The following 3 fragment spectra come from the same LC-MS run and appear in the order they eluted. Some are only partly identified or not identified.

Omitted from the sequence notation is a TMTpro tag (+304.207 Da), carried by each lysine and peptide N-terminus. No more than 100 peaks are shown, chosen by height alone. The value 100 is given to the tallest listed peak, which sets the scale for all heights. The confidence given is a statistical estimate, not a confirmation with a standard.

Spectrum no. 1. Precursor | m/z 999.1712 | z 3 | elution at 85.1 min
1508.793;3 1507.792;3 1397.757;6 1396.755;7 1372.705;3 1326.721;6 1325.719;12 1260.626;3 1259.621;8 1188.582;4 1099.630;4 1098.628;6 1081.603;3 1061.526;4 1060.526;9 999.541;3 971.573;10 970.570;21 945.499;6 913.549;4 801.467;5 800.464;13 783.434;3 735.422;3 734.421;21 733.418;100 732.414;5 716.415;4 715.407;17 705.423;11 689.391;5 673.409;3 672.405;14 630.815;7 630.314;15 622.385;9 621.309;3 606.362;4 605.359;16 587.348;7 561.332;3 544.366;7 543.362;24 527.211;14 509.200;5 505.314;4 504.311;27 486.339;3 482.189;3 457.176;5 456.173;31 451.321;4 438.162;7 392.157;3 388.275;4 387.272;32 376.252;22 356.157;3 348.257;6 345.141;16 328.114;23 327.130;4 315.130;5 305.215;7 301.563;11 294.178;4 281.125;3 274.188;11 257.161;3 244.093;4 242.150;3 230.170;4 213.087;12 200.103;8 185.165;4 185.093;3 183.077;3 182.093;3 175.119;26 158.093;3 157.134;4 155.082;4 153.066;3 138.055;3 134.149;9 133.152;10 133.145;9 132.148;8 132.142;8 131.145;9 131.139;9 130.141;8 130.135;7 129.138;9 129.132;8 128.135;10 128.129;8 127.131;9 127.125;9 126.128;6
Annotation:
m/z 175.119: y_1 +R
m/z 274.188: y_2 +V
m/z 387.272: y_3 +L
m/z 486.339: y_4 +V
m/z 543.362: y_5 +G
m/z 672.405: y_6 +E
m/z 800.464: y_7 +Q
m/z 913.549: y_8 +L
m/z 970.570: y_9 +G
m/z 1098.628: y_10 +Q
m/z 376.252: b_1 +A
m/z 504.311: b_2 +Q
m/z 605.359: b_3 +T
m/z 733.418: b_4 +Q
m/z 945.499: b_6 +PD
m/z 1060.526: b_7 +D
m/z 1188.582: b_8 +Q
m/z 1259.621: b_9 +A
m/z 1372.705: b_10 +I
m/z 158.093: y_1-NH3
m/z 257.161: y_2-NH3
m/z 783.434: y_7-NH3
m/z 1081.603: y_10-NH3
m/z 1325.719: y_13-H3PO4
m/z 1396.755: y_14-H3PO4
m/z 587.348: b_3-H2O
m/z 715.407: b_4-H2O
m/z 348.257: a_1
m/z 705.423: a_4
m/z 185.093: internal PD-CO
m/z 200.103: internal QA
m/z 213.087: internal PD
m/z 242.150: internal IQ
m/z 244.093: internal DQ
m/z 315.130: internal DQA
m/z 328.114: internal PDD
m/z 456.173: internal QPDD
m/z 527.211: internal PDDQA
m/z 305.215: tag ion
m/z 126.128: tag reporter
m/z 127.125: tag reporter
m/z 127.131: tag reporter
m/z 128.129: tag reporter
m/z 128.135: tag reporter
m/z 129.132: tag reporter
m/z 129.138: tag reporter
m/z 130.135: tag reporter
m/z 130.141: tag reporter
m/z 131.139: tag reporter
m/z 131.145: tag reporter
m/z 132.142: tag reporter
m/z 132.148: tag reporter
m/z 133.145: tag reporter
m/z 133.152: tag reporter
m/z 134.149: tag reporter
m/z 388.275: y_3 M+1
m/z 457.176: internal QPDD M+1
m/z 505.314: b_2 M+1
m/z 544.366: y_5 M+1
m/z 606.362: b_3 M+1
m/z 673.409: y_6 M+1
m/z 716.415: b_4-H2O M+1
m/z 734.421: b_4 M+1
m/z 735.422: b_4 M+2
m/z 801.467: y_7 M+1
m/z 971.573: y_9 M+1
m/z 1061.526: b_7 M+1
m/z 1099.630: y_10 M+1
m/z 1260.626: b_9 M+1
m/z 1326.721: y_13-H3PO4 M+1
m/z 1397.757: y_14-H3PO4 M+1
Rank 1: AQTQPDDQAIQAGS(ph)TQGLQEGVLVR as its M+1 isotope
Confidence in the match: 60%
Close rivals: AQTQPDDQAIQAGST(ph)QGLQEGVLVR as its M+1 isotope (40%)
Localization is not certain.

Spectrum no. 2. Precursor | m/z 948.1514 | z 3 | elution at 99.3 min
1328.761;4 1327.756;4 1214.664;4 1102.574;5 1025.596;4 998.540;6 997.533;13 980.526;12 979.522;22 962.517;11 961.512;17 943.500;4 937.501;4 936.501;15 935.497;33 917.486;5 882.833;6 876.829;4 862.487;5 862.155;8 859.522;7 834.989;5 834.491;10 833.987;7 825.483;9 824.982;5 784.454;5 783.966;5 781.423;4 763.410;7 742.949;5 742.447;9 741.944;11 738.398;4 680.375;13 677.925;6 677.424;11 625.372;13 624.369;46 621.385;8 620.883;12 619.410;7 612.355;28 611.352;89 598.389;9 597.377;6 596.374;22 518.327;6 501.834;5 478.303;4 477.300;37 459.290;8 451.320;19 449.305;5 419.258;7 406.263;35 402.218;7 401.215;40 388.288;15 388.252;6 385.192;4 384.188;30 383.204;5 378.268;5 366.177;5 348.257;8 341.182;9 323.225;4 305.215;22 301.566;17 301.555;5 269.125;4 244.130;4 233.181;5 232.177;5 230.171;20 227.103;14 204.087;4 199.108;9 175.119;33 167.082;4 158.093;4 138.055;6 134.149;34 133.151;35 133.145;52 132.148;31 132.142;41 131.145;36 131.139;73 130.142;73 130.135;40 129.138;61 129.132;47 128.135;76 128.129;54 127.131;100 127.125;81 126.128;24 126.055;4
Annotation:
m/z 175.119: y_1 +R
m/z 401.215: y_3 +PE
m/z 611.352: y_5 +PL
m/z 406.263: b_1 +T
m/z 477.300: b_2 +A
m/z 624.369: b_3 +F
m/z 620.883: b_6++ +PSK
m/z 677.424: b_7++ +L
m/z 741.944: b_8++ +E
m/z 158.093: y_1-NH3
m/z 383.204: y_3-H2O
m/z 384.188: y_3-NH3
m/z 680.375: y_6-H3PO4
m/z 781.423: y_7-H3PO4
m/z 979.522: y_9-H3PO4
m/z 459.290: b_2-H2O
m/z 833.987: b_10-H3PO4++
m/z 378.268: a_1
m/z 449.305: a_2
m/z 596.374: a_3
m/z 199.108: internal PT
m/z 227.103: internal PE
m/z 859.522: internal PSKLE
m/z 305.215: tag ion
m/z 126.128: tag reporter
m/z 127.125: tag reporter
m/z 127.131: tag reporter
m/z 128.129: tag reporter
m/z 128.135: tag reporter
m/z 129.132: tag reporter
m/z 129.138: tag reporter
m/z 130.135: tag reporter
m/z 130.142: tag reporter
m/z 131.139: tag reporter
m/z 131.145: tag reporter
m/z 132.142: tag reporter
m/z 132.148: tag reporter
m/z 133.145: tag reporter
m/z 133.151: tag reporter
m/z 134.149: tag reporter
m/z 385.192: y_3-NH3 M+1
m/z 402.218: y_3 M+1
m/z 478.303: b_2 M+1
m/z 597.377: a_3 M+1
m/z 612.355: y_5 M+1
m/z 621.385: b_6++ M+1
m/z 625.372: b_3 M+1
m/z 677.925: b_7++ M+1
m/z 742.447: b_8++ M+1
m/z 742.949: b_8++ M+2
m/z 834.491: b_10-H3PO4++ M+1
m/z 834.989: b_10-H3PO4++ M+2
m/z 980.526: y_9-H3PO4 M+1
Rank 1: TAFPSKLETT(ph)PTTS(ph)PLPER as its M+1 isotope
Confidence in the match: 55%
Close rivals: TAFPSKLET(ph)TPTTS(ph)PLPER as its M+1 isotope (40%)
Localization is not certain.

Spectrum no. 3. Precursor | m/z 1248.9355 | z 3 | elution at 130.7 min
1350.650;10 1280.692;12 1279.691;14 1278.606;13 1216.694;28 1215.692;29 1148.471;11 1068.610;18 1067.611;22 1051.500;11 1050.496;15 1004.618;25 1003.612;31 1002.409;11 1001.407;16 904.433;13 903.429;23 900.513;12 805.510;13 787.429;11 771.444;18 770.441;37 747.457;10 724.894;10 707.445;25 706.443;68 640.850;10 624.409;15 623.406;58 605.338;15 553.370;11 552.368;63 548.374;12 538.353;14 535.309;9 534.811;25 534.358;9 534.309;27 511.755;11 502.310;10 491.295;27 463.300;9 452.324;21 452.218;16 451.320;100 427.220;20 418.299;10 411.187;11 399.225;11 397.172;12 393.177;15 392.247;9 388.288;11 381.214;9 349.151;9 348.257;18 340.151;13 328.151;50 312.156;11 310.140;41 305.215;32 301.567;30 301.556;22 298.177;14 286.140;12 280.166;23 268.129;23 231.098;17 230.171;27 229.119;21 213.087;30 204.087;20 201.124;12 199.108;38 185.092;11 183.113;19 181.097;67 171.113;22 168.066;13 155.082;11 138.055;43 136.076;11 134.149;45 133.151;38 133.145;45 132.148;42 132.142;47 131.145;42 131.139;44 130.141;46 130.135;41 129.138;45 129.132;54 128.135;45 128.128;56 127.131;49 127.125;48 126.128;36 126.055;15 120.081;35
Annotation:
m/z 451.320: y_1 +K
m/z 552.368: y_2 +T
m/z 623.406: y_3 +A
m/z 770.441: y_4 +M(ox)
m/z 1067.611: y_7 +PTV
m/z 534.309: y_7++
m/z 1279.691: y_9 +PD
m/z 491.295: b_1 +W
m/z 605.338: b_2 +N
m/z 1001.407: b_5 +S(ph)ND
m/z 1148.471: b_6 +F
m/z 534.358: y_2-H2O
m/z 706.443: y_4-CH4SO
m/z 805.510: y_5-CH4SO
m/z 1003.612: y_7-CH4SO
m/z 502.310: y_7-CH4SO++
m/z 1215.692: y_9-CH4SO
m/z 903.429: b_5-H3PO4
m/z 1050.496: b_6-H3PO4
m/z 1278.606: b_8-H3PO4
m/z 463.300: a_1
m/z 268.129: internal SPT-H2O
m/z 280.166: internal PTV-H2O
m/z 286.140: internal SPT
m/z 298.177: internal PTV
m/z 310.140: internal PDP
m/z 312.156: internal VPD
m/z 328.151: internal PTE
m/z 411.187: internal PDPT
m/z 427.220: internal PTEV
m/z 120.081: imm(F)
m/z 305.215: tag ion
m/z 126.128: tag reporter
m/z 127.125: tag reporter
m/z 127.131: tag reporter
m/z 128.128: tag reporter
m/z 128.135: tag reporter
m/z 129.132: tag reporter
m/z 129.138: tag reporter
m/z 130.135: tag reporter
m/z 130.141: tag reporter
m/z 131.139: tag reporter
m/z 131.145: tag reporter
m/z 132.142: tag reporter
m/z 132.148: tag reporter
m/z 133.145: tag reporter
m/z 133.151: tag reporter
m/z 134.149: tag reporter
m/z 452.324: y_1 M+1
m/z 534.811: y_7++ M+1
m/z 535.309: y_7++ M+2
m/z 553.370: y_2 M+1
m/z 624.409: y_3 M+1
m/z 707.445: y_4-CH4SO M+1
m/z 771.444: y_4 M+1
m/z 904.433: b_5-H3PO4 M+1
m/z 1002.409: b_5 M+1
m/z 1004.618: y_7-CH4SO M+1
m/z 1051.500: b_6-H3PO4 M+1
m/z 1068.610: y_7 M+1
m/z 1216.694: y_9-CH4SO M+1
m/z 1280.692: y_9 M+1
Rank 1: WNS(ph)NDFIDAFASPTEVEGVPDPTVM(ox)ATK as its M+2 isotope
Confidence in the match: 99%

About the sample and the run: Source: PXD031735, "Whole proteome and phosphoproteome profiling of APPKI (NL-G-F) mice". The sample was obtained from Mus musculus. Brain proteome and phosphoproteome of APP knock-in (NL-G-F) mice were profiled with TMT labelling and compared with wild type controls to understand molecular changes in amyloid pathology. Conditions of this sample: material: brain. Proteins were cut into peptides with trypsin. Spectra were acquired by HCD fragmentation; the instrument was Q Exactive HF.